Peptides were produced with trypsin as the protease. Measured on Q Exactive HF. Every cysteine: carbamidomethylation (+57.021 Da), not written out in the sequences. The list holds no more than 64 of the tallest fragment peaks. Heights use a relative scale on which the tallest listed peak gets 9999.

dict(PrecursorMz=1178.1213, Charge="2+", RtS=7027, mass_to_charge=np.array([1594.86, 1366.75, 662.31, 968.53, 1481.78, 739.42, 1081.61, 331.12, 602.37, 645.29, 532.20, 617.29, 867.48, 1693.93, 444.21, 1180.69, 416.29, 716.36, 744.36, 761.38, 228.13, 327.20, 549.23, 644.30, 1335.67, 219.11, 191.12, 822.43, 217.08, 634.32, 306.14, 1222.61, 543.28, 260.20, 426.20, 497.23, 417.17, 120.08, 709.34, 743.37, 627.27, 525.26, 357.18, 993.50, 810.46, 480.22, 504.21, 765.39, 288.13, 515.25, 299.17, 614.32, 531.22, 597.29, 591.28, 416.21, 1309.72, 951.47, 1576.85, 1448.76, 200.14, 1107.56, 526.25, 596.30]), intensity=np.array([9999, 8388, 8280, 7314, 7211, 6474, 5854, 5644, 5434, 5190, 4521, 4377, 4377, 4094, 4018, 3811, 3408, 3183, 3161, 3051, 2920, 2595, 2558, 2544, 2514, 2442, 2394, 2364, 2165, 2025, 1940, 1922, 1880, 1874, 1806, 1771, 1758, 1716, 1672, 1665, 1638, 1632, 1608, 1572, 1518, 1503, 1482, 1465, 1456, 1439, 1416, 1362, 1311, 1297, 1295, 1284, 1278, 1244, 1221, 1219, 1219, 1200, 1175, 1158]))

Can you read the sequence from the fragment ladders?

The precursor sits at m/z 1178.1213 with charge 2+, so the neutral mass is 2354.228 Da.

Here is the y series, read from the C-terminus and starting from water plus a proton (19.018):
y2 260.20: +241.18 = perhaps K + L/I (order unknown)
y ion 416.29: +156.09 = perhaps R, or G + V (order unknown)
y ion 602.37: +186.08 = W
y ion 739.42: +137.05 = H
y ion 810.46: +71.04 = A
y ion 867.48: +57.02 = G
y ion 968.53: +101.05 = T
y ion 1081.61: +113.08 = L/I
y ion 1180.69: +99.08 = V
y ion 1309.72: +129.03 = E
y ion 1366.75: +57.03 = G
y ion 1481.78: +115.03 = D
y ion 1594.86: +113.08 = L/I
y ion 1693.93: +99.07 = V
Subtracting the last y ion from MH+: 661.31 = a gap, not read here

The b series is read from the N-terminus and starts from a proton (1.007):
b2 219.11: +218.10 = perhaps A + F (order unknown)
b3 306.14: +87.03 = S
b5 549.23: +243.09 = perhaps D + Q, or E + N, or G + W (order unknown)
b6 662.31: +113.08 = L/I
b7 761.38: +99.07 = V

From these steps alone: [218.10]S[243.09]LVLDGEVLTGAHW[156.09][241.18]. Read L as L or I.

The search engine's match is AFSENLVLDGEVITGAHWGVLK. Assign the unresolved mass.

AF weighs 218.106, for the gap of 218.10.
EN weighs 243.086, for the gap of 243.09.
GV weighs 156.090, for the gap of 156.09.
LK weighs 241.179, for the gap of 241.18.
Total: 2354.227 Da calculated, 2354.228 Da from the precursor.

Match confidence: confident
Identified fragments: 260.20 (y2); 416.29 (y4); 602.37 (y5); 739.42 (y6); 810.46 (y7); 867.48 (y8); 968.53 (y9); 1081.61 (y10); 1180.69 (y11); 1309.72 (y12); 1366.75 (y13); 1481.78 (y14); 1594.86 (y15); 1693.93 (y16); 219.11 (b2); 306.14 (b3); 549.23 (b5); 662.31 (b6); 761.38 (b7); 1576.85 (y15-H2O); 288.13 (b3-H2O); 417.17 (b4-H2O); 531.22 (b5-H2O); 532.20 (b5-NH3); 644.30 (b6-H2O); 645.29 (b6-NH3); 743.37 (b7-H2O); 744.36 (b7-NH3); 191.12 (a2); 634.32 (a6); 200.14 (int. NL-CO); 217.08 (int. SE); 228.13 (int. NL); 327.20 (int. NLV); 331.12 (int. SEN); 357.18 (int. ENL); 444.21 (int. SENL); 120.08 (imm(F))